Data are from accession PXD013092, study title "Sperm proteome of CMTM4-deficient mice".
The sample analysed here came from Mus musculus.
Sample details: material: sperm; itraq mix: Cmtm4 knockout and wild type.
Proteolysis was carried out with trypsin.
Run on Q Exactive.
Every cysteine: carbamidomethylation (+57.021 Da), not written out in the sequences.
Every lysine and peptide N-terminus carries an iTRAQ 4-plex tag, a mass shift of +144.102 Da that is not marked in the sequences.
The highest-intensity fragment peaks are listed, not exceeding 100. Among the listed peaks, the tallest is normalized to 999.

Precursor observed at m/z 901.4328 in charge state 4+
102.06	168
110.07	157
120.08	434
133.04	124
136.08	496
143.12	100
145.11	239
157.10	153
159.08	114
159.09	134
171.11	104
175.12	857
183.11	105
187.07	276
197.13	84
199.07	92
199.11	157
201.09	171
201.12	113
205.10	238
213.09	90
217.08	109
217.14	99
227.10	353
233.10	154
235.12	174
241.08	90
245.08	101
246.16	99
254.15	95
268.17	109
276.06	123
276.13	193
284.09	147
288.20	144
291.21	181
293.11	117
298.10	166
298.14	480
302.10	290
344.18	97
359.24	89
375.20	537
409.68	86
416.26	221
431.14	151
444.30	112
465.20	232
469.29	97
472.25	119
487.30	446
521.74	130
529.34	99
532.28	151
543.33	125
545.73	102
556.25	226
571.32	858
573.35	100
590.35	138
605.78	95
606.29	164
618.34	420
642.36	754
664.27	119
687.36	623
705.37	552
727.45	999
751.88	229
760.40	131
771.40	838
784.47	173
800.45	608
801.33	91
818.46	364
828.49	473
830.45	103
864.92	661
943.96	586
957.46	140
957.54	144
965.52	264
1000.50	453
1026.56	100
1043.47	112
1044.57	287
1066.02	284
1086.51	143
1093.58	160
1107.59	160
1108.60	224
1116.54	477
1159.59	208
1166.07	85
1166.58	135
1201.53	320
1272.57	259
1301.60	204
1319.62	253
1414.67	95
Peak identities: 571.32 [b4]; 175.12 [y1]; 771.40 [b6]; 642.36 [b5]; 864.92 [y14++]; 943.96 [y16++]; 375.20 [b2]; 298.14 [APE internal]; 1116.54 [y19++]; 1000.50 [y17++]; 1201.53 [b10]; 302.10 [GED internal]; 1066.02 [y18++]; 1272.57 [b11]; 145.11 [intact tag]; 751.88 [y12++]; 1301.60 [y10-NH3]; 102.06 [E immonium]; 431.14 [EGED internal]; 284.09 [GED-H2O internal]; 1086.51 [b9]; 957.46 [b8]; 543.33 [a4]; 472.25 [b3]; 444.30 [y3]; 268.17 [PVA internal]; 830.45 [y6]; 573.35 [y4]; 246.16 [b1]; 344.18 [LTE internal]; 1166.07 [y20++]
Candidates:
1. TEPVAEEGEDAVTMLSAPEALTEEEQEELRR - very strong
Modifications: only the fixed ones | Mass error: -1.2 ppm | Matched intensity: 41% | Bonds covered: 20 of 30 | Protein match: Tumor protein D52 (Tpd52, Q62393) | Species: Mus musculus